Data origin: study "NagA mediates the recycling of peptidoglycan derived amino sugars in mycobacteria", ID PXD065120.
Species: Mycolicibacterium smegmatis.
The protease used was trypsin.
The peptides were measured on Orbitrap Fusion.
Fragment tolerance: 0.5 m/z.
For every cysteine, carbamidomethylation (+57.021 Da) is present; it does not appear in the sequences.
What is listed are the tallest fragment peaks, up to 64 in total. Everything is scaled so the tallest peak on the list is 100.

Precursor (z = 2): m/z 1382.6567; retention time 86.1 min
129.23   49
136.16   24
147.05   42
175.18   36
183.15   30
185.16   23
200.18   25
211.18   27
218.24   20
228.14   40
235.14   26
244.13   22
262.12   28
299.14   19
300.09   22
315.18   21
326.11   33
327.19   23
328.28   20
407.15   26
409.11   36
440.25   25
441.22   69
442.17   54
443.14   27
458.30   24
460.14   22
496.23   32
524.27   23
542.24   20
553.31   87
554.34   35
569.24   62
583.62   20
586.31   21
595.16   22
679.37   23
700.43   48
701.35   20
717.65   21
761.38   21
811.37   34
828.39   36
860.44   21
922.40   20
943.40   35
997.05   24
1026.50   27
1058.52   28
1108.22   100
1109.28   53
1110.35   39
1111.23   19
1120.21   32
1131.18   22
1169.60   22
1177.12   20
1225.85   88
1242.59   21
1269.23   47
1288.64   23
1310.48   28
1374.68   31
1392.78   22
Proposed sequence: NLSPNGGDKPTGELAAAIDDQFGSFDK [0.99]
Modified residues: none | Explained intensity: 39% | Precursor neutral mass: 2763.299 Da | Order not shown by the fragments: N1-L2, G6-A16, A17-I18
Peak identities: {"147.05": "y(1)", "262.12": "y(2)", "409.11": "y(3)", "496.23": "y(4)", "553.31": "y(5)", "700.43": "y(6)", "828.39": "y(7)", "943.40": "y(8)", "1058.52": "y(9)", "1242.59": "y(11)", "1120.21": "y(22)^2", "1177.12": "y(23)^2", "1225.85": "y(24)^2", "1269.23": "y(25)^2", "228.14": "b(2)", "315.18": "b(3)", "244.13": "y(2)-H2O", "811.37": "y(7)-NH3", "211.18": "b(2)-NH3", "200.18": "a(2)", "554.34": "y(5) M+1", "701.35": "y(6) M+1"}